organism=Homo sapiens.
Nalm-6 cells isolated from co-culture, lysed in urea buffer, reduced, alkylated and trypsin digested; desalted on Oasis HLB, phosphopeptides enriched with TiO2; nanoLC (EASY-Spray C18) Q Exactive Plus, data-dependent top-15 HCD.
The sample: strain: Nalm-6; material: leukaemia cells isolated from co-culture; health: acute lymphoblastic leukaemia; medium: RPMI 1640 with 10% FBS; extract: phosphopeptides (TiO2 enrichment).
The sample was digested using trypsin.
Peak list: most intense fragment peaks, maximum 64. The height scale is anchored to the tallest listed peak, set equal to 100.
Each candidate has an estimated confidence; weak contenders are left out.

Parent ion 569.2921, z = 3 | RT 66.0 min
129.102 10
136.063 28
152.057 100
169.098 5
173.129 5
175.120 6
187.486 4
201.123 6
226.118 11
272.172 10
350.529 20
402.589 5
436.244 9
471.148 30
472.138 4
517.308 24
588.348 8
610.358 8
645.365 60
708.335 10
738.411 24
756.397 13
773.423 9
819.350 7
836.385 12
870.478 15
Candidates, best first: {"KLS[Phospho]GLEQPQGALQTR": "99%"}
Mods: phosphorylation on S3 | Theoretical neutral mass: 1704.8560 Da | Error: -0.9 ppm | Share of listed intensity explained: 47% | Backbone bonds with an ion: 7 of 14 | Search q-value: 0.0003 | Precursor neutral mass: 1704.854 Da
Assignments: 175.120 -> y1, 517.308 -> y4, 588.348 -> y5, 645.365 -> y6, 773.423 -> y7, 870.478 -> y8, 708.335 -> b6, 836.385 -> b7, 756.397 -> y7-NH3, 610.358 -> b6-H3PO4, 738.411 -> b7-H3PO4, 819.350 -> b7-NH3, 226.118 -> int. QP